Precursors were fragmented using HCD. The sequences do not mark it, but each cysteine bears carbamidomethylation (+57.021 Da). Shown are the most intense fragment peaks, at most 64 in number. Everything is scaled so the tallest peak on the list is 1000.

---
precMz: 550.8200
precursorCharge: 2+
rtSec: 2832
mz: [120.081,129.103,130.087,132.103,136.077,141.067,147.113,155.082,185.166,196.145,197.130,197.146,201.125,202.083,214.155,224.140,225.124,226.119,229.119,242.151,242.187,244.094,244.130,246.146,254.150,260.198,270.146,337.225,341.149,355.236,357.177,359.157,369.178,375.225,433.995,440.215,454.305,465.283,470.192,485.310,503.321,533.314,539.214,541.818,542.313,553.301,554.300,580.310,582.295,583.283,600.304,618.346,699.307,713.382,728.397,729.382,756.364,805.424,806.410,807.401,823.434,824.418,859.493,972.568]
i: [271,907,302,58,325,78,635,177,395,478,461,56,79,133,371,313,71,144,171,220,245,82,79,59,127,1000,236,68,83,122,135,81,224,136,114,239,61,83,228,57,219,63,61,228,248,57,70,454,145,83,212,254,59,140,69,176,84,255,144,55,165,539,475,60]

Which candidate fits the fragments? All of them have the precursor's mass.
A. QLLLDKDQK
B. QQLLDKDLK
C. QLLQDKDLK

C, that is, QLLQDKDLK. Matched b and y ions: 5 for A, 6 for B and 9 for C.

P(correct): 0.99
Assigned peaks:
mz,ion
129.103,y1-H2O+
130.087,y1-NH3+
147.113,y1+
201.125,internal DL-CO
214.155,a2+
224.140,b2-H2O+
225.124,b2-NH3+
229.119,internal DL
242.151,b2+
242.187,y2-H2O+
244.094,internal QD
244.130,internal DK
260.198,y2+
337.225,b3-H2O+
355.236,b3+
357.177,internal LQD
359.157,internal DKD
375.225,y3+
465.283,b4-H2O+
485.310,y4-H2O+
503.321,y4+
541.818,parent-H2O++
542.313,parent-NH3++
580.310,b5-H2O+
618.346,y5+
728.397,y6-H2O+
729.382,y6-NH3+
823.434,b7-H2O+
824.418,b7-NH3+
859.493,y7+
972.568,y8+